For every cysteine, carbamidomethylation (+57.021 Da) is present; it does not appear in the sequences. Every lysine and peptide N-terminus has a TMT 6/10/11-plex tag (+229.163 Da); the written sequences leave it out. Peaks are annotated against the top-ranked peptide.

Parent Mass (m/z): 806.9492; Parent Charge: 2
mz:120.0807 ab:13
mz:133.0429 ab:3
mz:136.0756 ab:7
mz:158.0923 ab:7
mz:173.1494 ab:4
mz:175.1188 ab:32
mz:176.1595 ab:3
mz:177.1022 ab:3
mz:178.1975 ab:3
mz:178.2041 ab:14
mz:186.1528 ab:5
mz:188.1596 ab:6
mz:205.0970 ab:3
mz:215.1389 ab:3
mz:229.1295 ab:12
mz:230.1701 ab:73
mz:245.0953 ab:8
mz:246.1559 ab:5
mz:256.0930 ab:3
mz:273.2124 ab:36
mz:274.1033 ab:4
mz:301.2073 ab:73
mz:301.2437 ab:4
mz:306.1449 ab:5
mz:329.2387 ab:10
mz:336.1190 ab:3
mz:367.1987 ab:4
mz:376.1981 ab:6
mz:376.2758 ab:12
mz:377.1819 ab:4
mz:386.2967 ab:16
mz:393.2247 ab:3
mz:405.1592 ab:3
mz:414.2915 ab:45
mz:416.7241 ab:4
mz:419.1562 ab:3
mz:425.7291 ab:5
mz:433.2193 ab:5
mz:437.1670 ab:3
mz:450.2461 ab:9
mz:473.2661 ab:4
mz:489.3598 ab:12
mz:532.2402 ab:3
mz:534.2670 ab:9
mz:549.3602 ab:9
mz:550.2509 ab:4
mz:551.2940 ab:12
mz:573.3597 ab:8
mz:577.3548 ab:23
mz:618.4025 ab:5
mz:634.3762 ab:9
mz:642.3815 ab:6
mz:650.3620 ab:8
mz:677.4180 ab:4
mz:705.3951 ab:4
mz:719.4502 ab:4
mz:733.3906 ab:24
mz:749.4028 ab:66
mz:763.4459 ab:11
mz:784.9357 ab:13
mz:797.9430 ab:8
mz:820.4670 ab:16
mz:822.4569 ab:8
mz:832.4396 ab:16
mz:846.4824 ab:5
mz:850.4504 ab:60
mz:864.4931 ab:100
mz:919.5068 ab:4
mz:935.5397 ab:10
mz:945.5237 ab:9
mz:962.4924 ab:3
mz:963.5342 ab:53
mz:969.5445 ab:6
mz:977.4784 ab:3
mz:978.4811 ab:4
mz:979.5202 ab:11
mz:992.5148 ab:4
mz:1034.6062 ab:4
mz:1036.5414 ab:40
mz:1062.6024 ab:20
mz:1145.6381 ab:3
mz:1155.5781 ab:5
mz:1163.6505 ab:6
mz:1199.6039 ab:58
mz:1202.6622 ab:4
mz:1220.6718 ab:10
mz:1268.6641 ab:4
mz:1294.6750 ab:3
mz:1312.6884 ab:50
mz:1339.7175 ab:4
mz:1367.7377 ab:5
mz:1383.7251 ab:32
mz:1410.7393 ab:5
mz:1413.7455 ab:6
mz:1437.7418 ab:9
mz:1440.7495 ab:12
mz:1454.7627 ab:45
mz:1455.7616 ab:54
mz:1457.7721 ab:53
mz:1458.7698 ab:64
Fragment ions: 175.1188 [y1 +R]; 246.1559 [y2 +A]; 393.2247 [y3 +F]; 450.2461 [y4 +G]; 551.2940 [y5 +T]; 650.3620 [y6 +V]; 763.4459 [y7 +L]; 864.4931 [y8 +T]; 979.5202 [y9 +D]; 1036.5414 [y10 +G]; 1199.6039 [y11 +Y]; 1312.6884 [y12 +L]; 301.2073 [b1 +A]; 414.2915 [b2 +L]; 577.3548 [b3 +Y]; 634.3762 [b4 +G]; 749.4028 [b5 +D]; 850.4504 [b6 +T]; 963.5342 [b7 +L]; 1062.6024 [b8 +V]; 1163.6505 [b9 +T]; 1220.6718 [b10 +G]; 1367.7377 [b11 +F]; 158.0923 [y1-NH3]; 229.1295 [y2-NH3]; 376.1981 [y3-NH3]; 433.2193 [y4-NH3]; 534.2670 [y5-NH3]; 846.4824 [y8-H2O]; 962.4924 [y9-NH3]; 1294.6750 [y12-H2O]; 832.4396 [b6-H2O]; 945.5237 [b7-H2O]; 1145.6381 [b9-H2O]; 1202.6622 [b10-H2O]; 273.2124 [a1]; 386.2967 [a2]; 549.3602 [a3]; 822.4569 [a6]; 935.5397 [a7]; 1034.6062 [a8]; 797.9430 [p-H2O 2+]; 177.1022 [internal GF-CO]; 205.0970 [internal GF]; 215.1389 [internal TL]; 256.0930 [internal GDT-H2O]; 274.1033 [internal GDT]; 306.1449 [internal TGF]; 336.1190 [internal YGD]; 377.1819 [internal TGFA]; 437.1670 [internal YGDT]; 120.0807 [immonium F]; 136.0756 [immonium Y]; 230.1701 [tag ion]
Interpretation: ALYGDTLVTGFAR
Reliability: 99%
Modified residues: only the fixed ones; Elemental formula: C71[13C]4H118N17[15N]O21; Calculated mass: 1611.8823 Da; Precursor error: +0.9 ppm; Matched intensity: 66%; Backbone bonds with an ion: 12 of 12; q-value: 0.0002; Protein match: Methylcrotonoyl-CoA carboxylase beta chain, mitochondrial (Mccc2, Q3ULD5); Residues: 349-361; Protein's organism: Mus musculus; Observed mass: 1611.884 Da

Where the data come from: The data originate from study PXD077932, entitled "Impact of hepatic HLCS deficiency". The material is from Mus musculus. Recorded for this sample: run type: fraction series; material: liver; genotype: Hlcs floxed; time: 24 h fasted; tmt mix: eGFP-injected control and iCre-injected Hlcs liver knockout; fraction: 7. Digestion protease: trypsin. Acquired on Orbitrap Fusion Lumos with HCD.